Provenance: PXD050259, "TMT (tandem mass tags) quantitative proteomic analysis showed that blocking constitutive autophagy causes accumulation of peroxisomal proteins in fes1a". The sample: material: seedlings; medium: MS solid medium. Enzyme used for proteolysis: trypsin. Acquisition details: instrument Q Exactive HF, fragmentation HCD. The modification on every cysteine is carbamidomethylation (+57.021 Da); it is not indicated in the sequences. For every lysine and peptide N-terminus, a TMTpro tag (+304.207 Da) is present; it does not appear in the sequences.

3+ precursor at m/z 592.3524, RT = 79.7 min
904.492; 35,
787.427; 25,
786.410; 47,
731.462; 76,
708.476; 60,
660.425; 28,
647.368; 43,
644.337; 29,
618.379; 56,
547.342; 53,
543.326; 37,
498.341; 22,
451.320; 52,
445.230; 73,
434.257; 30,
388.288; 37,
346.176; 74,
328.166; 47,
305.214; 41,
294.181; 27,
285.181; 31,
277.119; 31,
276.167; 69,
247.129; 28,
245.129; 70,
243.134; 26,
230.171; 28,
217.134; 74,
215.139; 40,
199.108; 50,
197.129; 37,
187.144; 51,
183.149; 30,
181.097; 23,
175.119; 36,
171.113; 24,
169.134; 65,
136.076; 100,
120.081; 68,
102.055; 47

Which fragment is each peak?
y4 498.341
y6 +PL 708.476
b1 +E 434.257
b2 +L 547.342
b3 +L 660.425
b5 +ED 904.492
imm. E 102.055
imm. Y 136.076
tag ion 305.214

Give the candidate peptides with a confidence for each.
ELLEDYPLLRPL [90%]

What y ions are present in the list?
y4 and y6.

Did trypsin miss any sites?
Missed sites: 0.

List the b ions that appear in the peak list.
b1, b2, b3 and b5.